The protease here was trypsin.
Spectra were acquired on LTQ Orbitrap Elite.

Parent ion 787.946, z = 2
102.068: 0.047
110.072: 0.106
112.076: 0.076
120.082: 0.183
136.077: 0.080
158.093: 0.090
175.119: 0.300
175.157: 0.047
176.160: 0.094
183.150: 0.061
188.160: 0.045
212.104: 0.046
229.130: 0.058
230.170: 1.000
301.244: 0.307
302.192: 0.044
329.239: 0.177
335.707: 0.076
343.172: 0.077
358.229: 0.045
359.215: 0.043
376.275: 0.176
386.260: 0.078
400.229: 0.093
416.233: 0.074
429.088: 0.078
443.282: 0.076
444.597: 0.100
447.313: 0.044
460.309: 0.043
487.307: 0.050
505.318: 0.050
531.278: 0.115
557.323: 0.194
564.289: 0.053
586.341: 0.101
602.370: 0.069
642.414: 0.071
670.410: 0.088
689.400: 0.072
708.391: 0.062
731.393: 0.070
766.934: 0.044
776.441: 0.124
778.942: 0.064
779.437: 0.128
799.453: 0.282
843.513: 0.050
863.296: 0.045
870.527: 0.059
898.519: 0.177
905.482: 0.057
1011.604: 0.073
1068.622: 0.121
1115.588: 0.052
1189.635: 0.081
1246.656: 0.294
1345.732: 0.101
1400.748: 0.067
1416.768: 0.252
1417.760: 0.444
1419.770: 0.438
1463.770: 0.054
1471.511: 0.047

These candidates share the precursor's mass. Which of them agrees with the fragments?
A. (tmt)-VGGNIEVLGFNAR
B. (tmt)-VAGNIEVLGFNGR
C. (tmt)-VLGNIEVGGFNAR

Candidate A, (tmt)-VGGNIEVLGFNAR. For the b and y ions, the match counts are 15 for A, 4 for B and 7 for C.

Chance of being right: 0.99
Labelled peaks: 120.082 (imm. F); 158.093 (y1-NH3+); 175.119 (y1+); 229.130 (y2-NH3+); 230.170 (cleaved tag); 301.244 (a1+); 329.239 (b1+); 343.172 (y3-NH3+); 386.260 (b2+); 443.282 (b3+); 557.323 (b4+); 564.289 (y5+); 642.414 (a5+); 670.410 (b5+); 776.441 (y7+); 778.942 (precursor-H2O++); 779.437 (precursor-NH3++); 799.453 (b6+); 870.527 (a7+); 898.519 (b7+); 905.482 (y8+); 1011.604 (b8+); 1068.622 (b9+); 1115.588 (y10-NH3+); 1189.635 (y11+); 1246.656 (y12+)